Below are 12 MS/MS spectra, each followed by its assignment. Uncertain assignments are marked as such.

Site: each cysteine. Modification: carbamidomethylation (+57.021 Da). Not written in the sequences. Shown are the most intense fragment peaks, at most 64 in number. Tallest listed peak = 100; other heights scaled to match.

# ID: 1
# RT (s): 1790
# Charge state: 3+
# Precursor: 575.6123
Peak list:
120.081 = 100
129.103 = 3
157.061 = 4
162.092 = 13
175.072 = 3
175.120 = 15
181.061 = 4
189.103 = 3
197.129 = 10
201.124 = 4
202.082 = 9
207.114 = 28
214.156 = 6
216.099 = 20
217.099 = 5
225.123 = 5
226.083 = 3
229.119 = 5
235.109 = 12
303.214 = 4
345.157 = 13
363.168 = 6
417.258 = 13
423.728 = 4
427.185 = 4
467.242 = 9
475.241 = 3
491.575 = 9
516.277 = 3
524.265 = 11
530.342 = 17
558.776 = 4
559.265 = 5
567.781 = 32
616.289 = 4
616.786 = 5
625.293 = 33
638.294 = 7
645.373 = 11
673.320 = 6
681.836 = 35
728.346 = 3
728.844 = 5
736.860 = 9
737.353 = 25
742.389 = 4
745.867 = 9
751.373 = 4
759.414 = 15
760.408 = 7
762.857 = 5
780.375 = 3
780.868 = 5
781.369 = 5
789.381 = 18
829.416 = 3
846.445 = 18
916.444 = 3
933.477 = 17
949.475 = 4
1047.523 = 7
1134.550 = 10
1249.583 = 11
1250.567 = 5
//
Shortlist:
  FSQLDSNSSNDINKR, 99%
Mass error: +1.5 ppm
Intensity explained: 84%
Residues the ladder does not order: none
Peak annotations: immonium F (120.081); y(12)++ (681.836); y(11)++ (625.293); y(10)++ (567.781); a(2)+ (207.114); y(13)-NH3++ (737.353); int. SQ (216.099); y(14)++ (789.381); y(7)+ (846.445); y(8)+ (933.477); y(4)+ (530.342); y(6)+ (759.414); y(1)+ (175.120); y(3)+ (417.258); b(3)-H2O+ (345.157); b(2)+ (235.109); y(9)++ (524.265); y(5)+ (645.373); y(11)+ (1249.583); y(10)+ (1134.550); y(8)++ (467.242); y(13)-H2O++ (736.860); y(13)++ (745.867); int. SN (202.082); y(9)+ (1047.523); y(12)-NH3++ (673.320); b(3)+ (363.168); int. LD (229.119); y(11)-NH3++ (616.786); b(2)-H2O+ (217.099); y(14)-NH3++ 13C (781.369); y(10)-NH3++ (559.265); y(14)-NH3++ (780.868); y(7)++ (423.728); y(2)+ (303.214); y(11)-H2O++ (616.289); y(6)-NH3+ (742.389); int. LD-CO (201.124); y(10)-H2O++ (558.776); int. SS-H2O (157.061); y(7)-NH3+ (829.416); y(8)-NH3+ (916.444); y(14)-H2O++ (780.375); int. SS (175.072)

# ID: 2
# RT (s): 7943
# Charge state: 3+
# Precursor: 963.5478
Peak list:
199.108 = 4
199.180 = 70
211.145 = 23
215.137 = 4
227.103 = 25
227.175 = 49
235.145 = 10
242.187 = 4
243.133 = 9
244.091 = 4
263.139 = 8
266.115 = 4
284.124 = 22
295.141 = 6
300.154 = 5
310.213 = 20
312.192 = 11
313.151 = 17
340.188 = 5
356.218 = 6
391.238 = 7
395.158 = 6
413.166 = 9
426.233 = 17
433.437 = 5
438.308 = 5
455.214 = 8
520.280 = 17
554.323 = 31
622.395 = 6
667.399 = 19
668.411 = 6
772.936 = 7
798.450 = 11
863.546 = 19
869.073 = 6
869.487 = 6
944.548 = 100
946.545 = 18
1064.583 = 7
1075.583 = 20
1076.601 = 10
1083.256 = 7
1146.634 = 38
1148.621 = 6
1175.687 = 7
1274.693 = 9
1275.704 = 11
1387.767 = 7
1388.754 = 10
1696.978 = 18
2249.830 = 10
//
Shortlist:
  ILEGPEPSQLKPLVIQAMPTLIELMK, 90%
Mass error: +1.7 ppm
Intensity explained: 77%
Residues the ladder does not order: G4-K11, P12-V14, P19-I22, L24-K26
Peak annotations: y(8)+ (944.548); a(2)+ (199.180); b(2)+ (227.175); y(10)+ (1146.634); int. PTLIE (554.323); int. PE (227.103); int. PL (211.145); int. EGP (284.124); y(9)+ (1075.583); int. PLV (310.213); int. PTLIEL (667.399); y(15)+ (1696.978); int. PSQ (313.151); int. PSQL (426.233); y(4)+ (520.280); y(11)+ 13C (1275.704); int. PTL (312.192); int. LE (243.133); y(11)+ (1274.693); int. EGPE (413.166); y(3)+ (391.238); y(12)+ (1387.767); int. PSQ-H2O (295.141); int. PLVIQA (622.395); b(3)+ (356.218); int. KPLV (438.308); int. LEG (300.154); int. LK (242.187); int. EGP-H2O (266.115); int. PT (199.108); int. TL (215.137)

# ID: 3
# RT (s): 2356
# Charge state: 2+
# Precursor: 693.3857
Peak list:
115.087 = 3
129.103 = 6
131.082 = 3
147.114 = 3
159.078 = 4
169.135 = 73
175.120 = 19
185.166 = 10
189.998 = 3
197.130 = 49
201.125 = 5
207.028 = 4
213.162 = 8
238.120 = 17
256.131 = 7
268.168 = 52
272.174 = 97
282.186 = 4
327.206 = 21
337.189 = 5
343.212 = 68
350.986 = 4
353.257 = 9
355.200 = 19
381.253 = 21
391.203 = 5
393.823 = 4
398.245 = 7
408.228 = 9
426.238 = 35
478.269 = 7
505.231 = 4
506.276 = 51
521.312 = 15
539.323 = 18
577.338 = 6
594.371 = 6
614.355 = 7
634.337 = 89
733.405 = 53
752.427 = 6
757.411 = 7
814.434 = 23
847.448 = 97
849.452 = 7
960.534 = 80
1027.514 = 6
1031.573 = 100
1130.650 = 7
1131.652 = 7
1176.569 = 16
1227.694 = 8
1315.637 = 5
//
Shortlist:
  ASPVALNVQYAPR, 99%
Mass error: +7.6 ppm
Intensity explained: 87%
Residues the ladder does not order: A1-S2
Peak annotations: y(9)+ (1031.573); y(2)+ (272.174); y(7)+ (847.448); y(5)+ (634.337); y(8)+ (960.534); int. PV-CO (169.135); y(3)+ (343.212); y(6)+ (733.405); int. PVA (268.168); y(4)+ (506.276); int. PV (197.130); b(5)+ (426.238); a(4)+ (327.206); int. PVAL (381.253); y(1)+ (175.120); b(4)+ (355.200); b(6)+ (539.323); b(3)-H2O+ (238.120); b(6)-H2O+ (521.312); b(5)-H2O+ (408.228); y(11)+ (1227.694); b(3)+ (256.131); y(10)+ 13C (1131.652); a(5)+ (398.245); y(11)++ (614.355); y(10)+ (1130.650); b(4)-H2O+ (337.189); int. VQY (391.203); b(2)+ (159.078); a(2)+ (131.082)

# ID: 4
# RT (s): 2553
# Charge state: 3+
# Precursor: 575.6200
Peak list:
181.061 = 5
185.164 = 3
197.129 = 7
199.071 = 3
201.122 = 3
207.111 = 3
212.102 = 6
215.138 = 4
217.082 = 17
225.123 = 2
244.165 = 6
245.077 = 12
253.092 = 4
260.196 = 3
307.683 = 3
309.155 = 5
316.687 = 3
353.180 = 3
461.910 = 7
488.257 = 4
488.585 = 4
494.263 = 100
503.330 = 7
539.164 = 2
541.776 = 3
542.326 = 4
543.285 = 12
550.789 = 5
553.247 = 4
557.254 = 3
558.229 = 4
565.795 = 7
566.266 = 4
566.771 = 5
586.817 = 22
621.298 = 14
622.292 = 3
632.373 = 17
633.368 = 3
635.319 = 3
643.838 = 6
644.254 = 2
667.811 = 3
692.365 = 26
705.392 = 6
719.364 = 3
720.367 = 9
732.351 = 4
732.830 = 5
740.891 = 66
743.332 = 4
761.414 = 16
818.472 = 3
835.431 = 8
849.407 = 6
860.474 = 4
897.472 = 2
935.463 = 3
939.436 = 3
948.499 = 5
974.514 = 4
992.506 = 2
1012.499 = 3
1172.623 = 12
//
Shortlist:
  DEPPNPTNVEESLKR, 99%
Mass error: +0.3 ppm
Intensity explained: 66%
Residues the ladder does not order: D1-E2, P6-N8, S12-R15
Peak annotations: y(13)+++ (494.263); y(13)++ (740.891); y(12)++ (692.365); y(10)++ (586.817); y(5)+ (632.373); a(2)+ (217.082); y(6)+ (761.414); int. PPNPTN (621.298); y(10)+ (1172.623); b(2)+ (245.077); y(4)+ (503.330); y(12)+++ (461.910); y(11)++ (643.838); int. PN (212.102); int. PPN (309.155); y(7)+ (860.474); y(5)++ (316.687); y(5)-H2O++ (307.683); int. SL (201.122); y(11)-NH3++ (635.319)

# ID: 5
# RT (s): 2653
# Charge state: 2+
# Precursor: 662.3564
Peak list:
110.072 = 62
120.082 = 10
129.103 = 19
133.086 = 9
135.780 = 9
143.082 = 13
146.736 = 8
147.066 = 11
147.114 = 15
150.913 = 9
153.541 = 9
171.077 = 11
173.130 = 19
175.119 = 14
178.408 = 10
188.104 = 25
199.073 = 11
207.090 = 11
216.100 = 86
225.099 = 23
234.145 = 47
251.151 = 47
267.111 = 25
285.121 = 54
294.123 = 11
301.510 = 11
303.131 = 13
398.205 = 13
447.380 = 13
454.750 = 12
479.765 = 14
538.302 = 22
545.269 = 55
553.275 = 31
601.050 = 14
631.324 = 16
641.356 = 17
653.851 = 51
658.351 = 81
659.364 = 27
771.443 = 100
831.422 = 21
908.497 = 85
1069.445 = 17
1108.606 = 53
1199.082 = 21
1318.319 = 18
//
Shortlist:
  NTSLHLLSSHSK, 99%
Mass error: +3.0 ppm
Intensity explained: 70%
Residues the ladder does not order: N1-T2, S8-H10
Peak annotations: y(7)+ (771.443); b(2)+ (216.100); y(8)+ (908.497); y(6)+ (658.351); immonium H (110.072); y(5)+ (545.269); b(3)-H2O+ (285.121); y(10)+ (1108.606); precursor-NH3++ (653.851); y(2)+ (234.145); int. LH (251.151); b(5)+ (553.275); a(2)+ (188.104); int. SH (225.099); y(1)-H2O+ (129.103); y(1)+ (147.114); b(3)+ (303.131); b(4)-H2O+ (398.205); y(8)++ (454.750); b(2)-NH3+ (199.073); int. SH-H2O (207.090)

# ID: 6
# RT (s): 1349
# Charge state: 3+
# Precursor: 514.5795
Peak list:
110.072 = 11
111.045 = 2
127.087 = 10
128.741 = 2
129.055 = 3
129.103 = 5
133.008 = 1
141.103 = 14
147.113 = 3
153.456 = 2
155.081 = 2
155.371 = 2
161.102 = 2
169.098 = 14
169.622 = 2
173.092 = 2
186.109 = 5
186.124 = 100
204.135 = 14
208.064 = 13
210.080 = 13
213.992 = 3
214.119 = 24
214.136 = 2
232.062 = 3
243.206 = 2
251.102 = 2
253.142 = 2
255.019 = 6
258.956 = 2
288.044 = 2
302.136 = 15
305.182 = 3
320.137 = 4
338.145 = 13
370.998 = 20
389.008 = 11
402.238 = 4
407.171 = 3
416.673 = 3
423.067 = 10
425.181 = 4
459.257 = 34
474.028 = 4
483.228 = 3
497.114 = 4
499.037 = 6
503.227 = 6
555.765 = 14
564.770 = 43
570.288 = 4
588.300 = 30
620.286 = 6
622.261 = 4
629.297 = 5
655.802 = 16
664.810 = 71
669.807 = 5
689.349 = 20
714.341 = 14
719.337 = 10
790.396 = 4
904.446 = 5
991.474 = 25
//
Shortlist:
  NVAEHSNTTEGPTGK, 99%
Mass error: +3.2 ppm
Intensity explained: 71%
Residues the ladder does not order: none
Peak annotations: a(2)+ (186.124); y(13)++ (664.810); y(11)++ (564.770); y(5)+ (459.257); y(6)+ (588.300); y(10)+ (991.474); b(2)+ (214.119); y(7)+ (689.349); y(13)-H2O++ (655.802); y(14)++ (714.341); y(2)+ (204.135); y(11)-H2O++ (555.765); int. AEH (338.145); immonium H (110.072); int. GP-CO (127.087); b(6)-H2O+ (620.286); y(1)-H2O+ (129.103); y(9)+ (904.446); y(12)++ (629.297); b(13)++ (669.807); y(6)-H2O+ (570.288); y(4)+ (402.238); int. AEHS (425.181); y(8)+ (790.396); int. AEH-H2O (320.137); y(3)+ (305.182); y(1)+ (147.113); int. GP (155.081)

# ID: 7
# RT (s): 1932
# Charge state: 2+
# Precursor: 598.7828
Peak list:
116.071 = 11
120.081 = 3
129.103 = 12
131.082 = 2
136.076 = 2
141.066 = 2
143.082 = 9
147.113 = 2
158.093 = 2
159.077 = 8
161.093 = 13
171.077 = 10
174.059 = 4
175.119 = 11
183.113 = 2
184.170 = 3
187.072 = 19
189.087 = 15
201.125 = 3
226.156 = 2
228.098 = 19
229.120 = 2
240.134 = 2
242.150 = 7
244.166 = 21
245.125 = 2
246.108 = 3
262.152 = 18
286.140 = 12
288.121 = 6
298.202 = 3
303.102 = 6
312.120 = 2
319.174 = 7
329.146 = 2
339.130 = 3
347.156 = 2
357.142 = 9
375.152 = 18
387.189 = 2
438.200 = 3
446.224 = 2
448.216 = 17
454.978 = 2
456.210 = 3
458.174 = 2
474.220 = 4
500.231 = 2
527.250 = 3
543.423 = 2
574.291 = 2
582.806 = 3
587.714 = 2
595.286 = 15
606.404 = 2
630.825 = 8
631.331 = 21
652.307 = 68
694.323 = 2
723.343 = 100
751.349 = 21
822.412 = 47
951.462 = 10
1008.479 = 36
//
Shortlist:
  STGEVAGFGESR, 99%
Mass error: +3.4 ppm
Intensity explained: 74%
Residues the ladder does not order: S1-T2, G9-E10
Peak annotations: y(7)+ (723.343); y(6)+ (652.307); y(8)+ (822.412); y(10)+ (1008.479); int. GE (187.072); b(3)-H2O+ (228.098); b(4)+ (375.152); y(2)+ (262.152); y(4)+ (448.216); y(5)+ (595.286); b(2)+ (189.087); a(2)+ (161.093); int. GEV (286.140); y(1)+ (175.119); y(9)+ (951.462); b(2)-H2O+ (171.077); b(4)-H2O+ (357.142); int. TG (159.077); int. TGE (288.121); b(5)+ (474.220); immonium F (120.081); b(3)+ (246.108); int. EV-CO (201.125); b(5)-H2O+ (456.210); b(6)-H2O+ (527.250); y(1)-NH3+ (158.093); y(2)-NH3+ (245.125); a(4)+ (347.156); int. TGEV (387.189); int. EV (229.120); int. TG-CO (131.082); a(5)+ (446.224); int. TG-H2O (141.066)

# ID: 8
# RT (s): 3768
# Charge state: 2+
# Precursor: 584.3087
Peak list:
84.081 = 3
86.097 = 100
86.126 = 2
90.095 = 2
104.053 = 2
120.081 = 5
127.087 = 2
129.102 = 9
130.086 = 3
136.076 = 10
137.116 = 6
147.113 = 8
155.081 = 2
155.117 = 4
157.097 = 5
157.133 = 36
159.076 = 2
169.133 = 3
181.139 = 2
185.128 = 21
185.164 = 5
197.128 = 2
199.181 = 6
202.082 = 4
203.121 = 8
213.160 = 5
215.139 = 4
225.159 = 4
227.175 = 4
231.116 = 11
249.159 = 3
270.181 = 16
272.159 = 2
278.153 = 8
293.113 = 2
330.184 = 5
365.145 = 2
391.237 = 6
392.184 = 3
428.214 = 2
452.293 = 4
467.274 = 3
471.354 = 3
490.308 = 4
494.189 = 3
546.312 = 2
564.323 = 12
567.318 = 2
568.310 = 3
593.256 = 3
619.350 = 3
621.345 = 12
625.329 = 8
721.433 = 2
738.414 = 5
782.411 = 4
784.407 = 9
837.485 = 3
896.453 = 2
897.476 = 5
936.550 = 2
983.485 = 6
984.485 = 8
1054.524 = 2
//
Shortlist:
  LASNYEVIMK, 99%
Mass error: +2.0 ppm
Intensity explained: 58%
Residues the ladder does not order: none
Peak annotations: immonium L/I (86.097); a(2)+ (157.133); b(2)+ (185.128); immonium Y (136.076); y(1)-H2O+ (129.102); y(2)+ (278.153); y(1)+ (147.113); y(8)+ (983.485); y(3)+ (391.237); int. VI-CO (185.164); int. VI (213.160); int. SN (202.082); y(4)+ (490.308); y(6)+ (782.411); immonium K-NH3 (84.081); y(1)-NH3+ (130.086); int. SNYE (494.189); int. YEV (392.184); y(5)+ (619.350); y(9)+ (1054.524); int. YE (293.113); b(3)+ (272.159); int. SNY (365.145); y(7)+ (896.453); int. AS (159.076); immonium M (104.053)

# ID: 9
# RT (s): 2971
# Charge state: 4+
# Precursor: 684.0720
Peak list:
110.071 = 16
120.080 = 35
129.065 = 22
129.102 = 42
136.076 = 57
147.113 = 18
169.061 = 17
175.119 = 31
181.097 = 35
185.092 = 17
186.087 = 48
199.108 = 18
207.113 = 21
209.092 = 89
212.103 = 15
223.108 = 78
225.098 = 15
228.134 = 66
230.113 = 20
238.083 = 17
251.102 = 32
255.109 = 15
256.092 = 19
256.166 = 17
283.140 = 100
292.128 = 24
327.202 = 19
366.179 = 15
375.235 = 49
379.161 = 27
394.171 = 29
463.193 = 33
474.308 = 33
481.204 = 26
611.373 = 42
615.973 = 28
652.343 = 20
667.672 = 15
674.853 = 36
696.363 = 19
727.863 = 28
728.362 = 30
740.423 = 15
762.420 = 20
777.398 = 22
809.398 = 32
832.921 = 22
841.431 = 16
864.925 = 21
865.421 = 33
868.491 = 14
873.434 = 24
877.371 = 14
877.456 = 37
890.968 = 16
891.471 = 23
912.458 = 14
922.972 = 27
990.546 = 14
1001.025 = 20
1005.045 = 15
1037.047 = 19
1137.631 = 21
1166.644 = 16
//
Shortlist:
  EPGQSYAGVVQYSHSQM[Oxidation]QEHVSLR, 60%
  anything else, 40%
Peak annotations: int. PGQ (283.140); b(2)-H2O+ (209.092); int. AGV (228.134); immonium Y (136.076); y(3)+ (375.235); y(5)+ (611.373); y(4)+ (474.308); y(1)+ (175.119); b(4)-H2O+ (394.171); int. QSY (379.161); b(5)-H2O+ (481.204); int. YAG (292.128); int. VVQ (327.202); a(2)+ (199.108); int. GVV (256.166); immonium H (110.071); int. EHV (366.179)

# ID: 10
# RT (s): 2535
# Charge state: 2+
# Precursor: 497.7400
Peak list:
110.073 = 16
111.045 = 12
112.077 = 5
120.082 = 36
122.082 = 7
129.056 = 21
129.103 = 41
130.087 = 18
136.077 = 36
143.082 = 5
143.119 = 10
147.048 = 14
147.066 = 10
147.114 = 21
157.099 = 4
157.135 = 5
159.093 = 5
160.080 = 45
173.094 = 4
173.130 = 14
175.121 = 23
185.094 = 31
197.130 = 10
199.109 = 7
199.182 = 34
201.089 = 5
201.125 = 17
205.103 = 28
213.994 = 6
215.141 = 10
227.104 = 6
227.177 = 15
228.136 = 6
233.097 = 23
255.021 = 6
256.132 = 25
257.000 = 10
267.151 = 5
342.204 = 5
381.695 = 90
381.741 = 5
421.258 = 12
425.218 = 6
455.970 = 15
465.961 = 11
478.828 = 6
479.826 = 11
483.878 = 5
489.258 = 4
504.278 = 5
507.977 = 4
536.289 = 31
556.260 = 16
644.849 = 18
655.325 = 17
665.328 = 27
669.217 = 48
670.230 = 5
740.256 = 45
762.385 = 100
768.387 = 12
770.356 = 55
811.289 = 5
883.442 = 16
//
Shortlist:
  MTPEDFVR, 99%
Mass error: +6.5 ppm
Intensity explained: 32%
Residues the ladder does not order: M1-T2, F6-V7
Peak annotations: y(6)+ (762.385); y(6)++ (381.695); immonium F (120.082); y(4)+ (536.289); a(2)+ (205.103); y(5)+ (665.328); y(1)+ (175.121); b(2)+ (233.097); y(3)+ (421.258)

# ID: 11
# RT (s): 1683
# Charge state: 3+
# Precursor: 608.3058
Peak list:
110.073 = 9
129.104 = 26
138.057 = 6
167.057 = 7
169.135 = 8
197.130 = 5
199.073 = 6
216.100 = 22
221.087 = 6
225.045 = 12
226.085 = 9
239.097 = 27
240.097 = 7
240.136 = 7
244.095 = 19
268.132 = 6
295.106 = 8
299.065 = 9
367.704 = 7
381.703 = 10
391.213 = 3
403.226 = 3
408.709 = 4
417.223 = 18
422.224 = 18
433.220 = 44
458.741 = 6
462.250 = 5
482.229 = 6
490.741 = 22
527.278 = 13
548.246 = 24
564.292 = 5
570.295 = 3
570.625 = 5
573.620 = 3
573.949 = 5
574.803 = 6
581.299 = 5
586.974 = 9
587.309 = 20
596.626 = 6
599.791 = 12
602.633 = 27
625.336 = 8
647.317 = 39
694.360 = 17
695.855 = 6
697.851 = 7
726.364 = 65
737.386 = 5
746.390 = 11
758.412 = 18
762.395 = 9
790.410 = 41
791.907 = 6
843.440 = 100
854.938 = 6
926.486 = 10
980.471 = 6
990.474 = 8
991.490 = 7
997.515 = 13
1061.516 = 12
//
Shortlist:
  NEKGPVHAM[Oxidation]PVVDSGNR, 99%
Mass error: +9.0 ppm
Intensity explained: 75%
Residues the ladder does not order: P5-V6, S14-R17
Peak annotations: y(8)+ (843.440); y(14)++ (726.364); y(4)+ (433.220); y(15)++ (790.410); y(6)+ (647.317); precursor-NH3+++ (602.633); y(5)+ (548.246); b(9)++ (490.741); a(2)+ (216.100); b(2)+ (244.095); y(15)-CH4SO++ (758.412); y(8)++ (422.224); b(8)++ (417.223); y(14)-CH4SO++ (694.360); y(15)+++ (527.278); y(10)-CH4SO+ (997.515); y(10)+ (1061.516); y(11)++ (599.791); y(7)+ (746.390); b(7)++ (381.703); b(2)-H2O+ (226.085); precursor-CH4SO+++ (586.974); immonium H (110.073); b(7)+ (762.395); y(9)+ (990.474); b(6)+ (625.336); int. PV-CO (169.135); y(13)++ (697.851); b(9)-NH3++ (482.229); y(16)++ (854.938); b(9)+ (980.471); b(13)++ (695.855); int. PV (197.130); y(16)+++ 13C (570.625); b(8)-NH3++ (408.709); y(16)+++ (570.295); int. GPVH (391.213)

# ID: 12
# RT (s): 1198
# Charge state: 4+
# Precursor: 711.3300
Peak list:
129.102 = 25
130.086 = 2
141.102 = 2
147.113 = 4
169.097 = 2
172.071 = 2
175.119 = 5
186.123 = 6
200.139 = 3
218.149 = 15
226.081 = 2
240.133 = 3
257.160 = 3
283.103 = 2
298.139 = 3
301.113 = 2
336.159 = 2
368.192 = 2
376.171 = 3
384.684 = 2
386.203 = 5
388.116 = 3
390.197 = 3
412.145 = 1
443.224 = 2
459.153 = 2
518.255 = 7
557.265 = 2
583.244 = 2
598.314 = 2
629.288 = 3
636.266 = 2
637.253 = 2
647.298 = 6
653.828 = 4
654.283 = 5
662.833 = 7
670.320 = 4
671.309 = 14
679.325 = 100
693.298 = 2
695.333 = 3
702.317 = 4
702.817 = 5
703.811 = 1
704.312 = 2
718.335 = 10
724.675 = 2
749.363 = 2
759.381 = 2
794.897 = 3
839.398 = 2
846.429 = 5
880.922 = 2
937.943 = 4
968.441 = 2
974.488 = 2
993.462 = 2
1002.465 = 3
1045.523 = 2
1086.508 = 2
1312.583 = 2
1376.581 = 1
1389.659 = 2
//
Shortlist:
  AGKEGNNPAENGDAKTDQAQKAEGAGDAK, 90%
Mass error: -7.6 ppm
Intensity explained: 50%
Residues the ladder does not order: A1-K3, G12-D13, T16-Q18, G24-A25, G26-D27
Peak annotations: y(1)-H2O+ (129.102); y(2)+ (218.149); b(7)+ (671.309); y(8)+ (718.335); y(6)+ (518.255); y(7)+ (647.298); b(4)+ (386.203); b(7)-NH3+ (654.283); y(9)+ (846.429); y(1)+ (147.113); y(19)++ (937.943); y(20)++ (1002.465); y(16)++ (794.897); b(8)-NH3++ (376.171); y(2)-H2O+ (200.139); b(3)-NH3+ (240.133); y(7)-H2O+ (629.288); b(3)+ (257.160); y(14)++ (695.333); int. PAE (298.139); y(4)+ (390.197); b(4)-H2O+ (368.192); b(9)+ (839.398); y(22)+++ (724.675); y(18)++ (880.922); y(15)++ (759.381); y(14)+ (1389.659); b(7)++ (336.159); y(22)++ (1086.508); y(1)-NH3+ (130.086); b(6)+ (557.265); b(8)++ (384.684); b(10)+ (968.441); int. EGN (301.113); int. EGN-H2O (283.103); y(10)+ (974.488); y(20)-H2O++ (993.462); y(11)+ (1045.523); b(5)+ (443.224)

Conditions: Origin (species): Homo sapiens. The technique used to fragment the peptides was HCD.